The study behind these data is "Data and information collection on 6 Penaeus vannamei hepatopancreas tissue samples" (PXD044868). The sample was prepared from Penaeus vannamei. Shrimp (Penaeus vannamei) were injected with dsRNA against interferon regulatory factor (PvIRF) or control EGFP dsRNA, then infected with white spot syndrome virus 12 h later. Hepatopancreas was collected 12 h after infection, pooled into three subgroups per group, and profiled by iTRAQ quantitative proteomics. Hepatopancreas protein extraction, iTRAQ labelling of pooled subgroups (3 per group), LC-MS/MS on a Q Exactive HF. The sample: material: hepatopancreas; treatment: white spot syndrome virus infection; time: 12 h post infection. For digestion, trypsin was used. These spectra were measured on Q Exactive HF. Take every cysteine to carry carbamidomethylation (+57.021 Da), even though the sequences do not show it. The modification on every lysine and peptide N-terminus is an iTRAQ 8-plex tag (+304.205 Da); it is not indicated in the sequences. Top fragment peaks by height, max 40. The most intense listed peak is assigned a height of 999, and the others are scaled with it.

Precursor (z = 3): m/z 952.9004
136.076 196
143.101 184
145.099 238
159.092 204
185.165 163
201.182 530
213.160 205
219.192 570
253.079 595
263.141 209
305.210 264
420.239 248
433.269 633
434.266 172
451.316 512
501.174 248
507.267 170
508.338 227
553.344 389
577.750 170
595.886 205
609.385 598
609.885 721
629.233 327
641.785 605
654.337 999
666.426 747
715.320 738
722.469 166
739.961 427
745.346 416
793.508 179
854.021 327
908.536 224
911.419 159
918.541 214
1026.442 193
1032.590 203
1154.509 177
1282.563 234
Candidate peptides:
#1 EKAPAIIFIDELDAIGTK [99%]
Chemical formula: C110[13C]21H218N29[15N]3O37; Explained intensity: 36%; Bond coverage: 11 of 17; Protein's organism: Penaeus vannamei; Neutral mass: 2855.679 Da; Residues the ladder does not order: E1-A5, I9-D10, G16-T17
Ions assigned: 305.210 (cleaved tag); 451.316 (y1); 553.344 (b5 2+); 609.385 (y3); 609.885 (b6 2+); 666.426 (b7 2+); 722.469 (y4); 739.961 (b8 2+); 793.508 (y5); 854.021 (b10 2+); 908.536 (y6); 918.541 (b11 2+); 1032.590 (b13 2+)